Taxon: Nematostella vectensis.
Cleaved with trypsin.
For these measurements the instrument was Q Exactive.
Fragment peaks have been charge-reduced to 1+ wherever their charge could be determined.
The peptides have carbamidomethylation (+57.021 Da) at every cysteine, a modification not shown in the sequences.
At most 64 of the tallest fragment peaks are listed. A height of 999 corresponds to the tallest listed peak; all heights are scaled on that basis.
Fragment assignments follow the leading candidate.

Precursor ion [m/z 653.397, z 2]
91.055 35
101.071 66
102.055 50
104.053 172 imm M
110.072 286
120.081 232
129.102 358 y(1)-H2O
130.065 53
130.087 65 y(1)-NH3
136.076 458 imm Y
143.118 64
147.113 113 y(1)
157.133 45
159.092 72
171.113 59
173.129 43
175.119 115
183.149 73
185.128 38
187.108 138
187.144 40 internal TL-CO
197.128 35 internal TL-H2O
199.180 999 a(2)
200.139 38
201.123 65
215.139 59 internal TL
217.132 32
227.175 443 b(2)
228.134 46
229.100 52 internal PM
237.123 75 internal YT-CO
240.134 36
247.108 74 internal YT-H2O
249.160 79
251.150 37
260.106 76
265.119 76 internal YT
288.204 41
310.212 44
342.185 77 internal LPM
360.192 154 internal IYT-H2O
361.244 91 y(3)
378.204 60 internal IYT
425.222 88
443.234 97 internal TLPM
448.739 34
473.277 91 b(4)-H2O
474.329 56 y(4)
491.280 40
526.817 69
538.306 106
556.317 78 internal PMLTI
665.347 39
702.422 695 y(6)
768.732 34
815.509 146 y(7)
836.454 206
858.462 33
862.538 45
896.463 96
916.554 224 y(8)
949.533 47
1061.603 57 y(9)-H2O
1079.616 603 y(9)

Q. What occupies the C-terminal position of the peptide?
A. The residue is lysine (K).

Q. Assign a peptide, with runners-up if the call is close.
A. IIYTLPMLTIK
Assignment confidence: 99%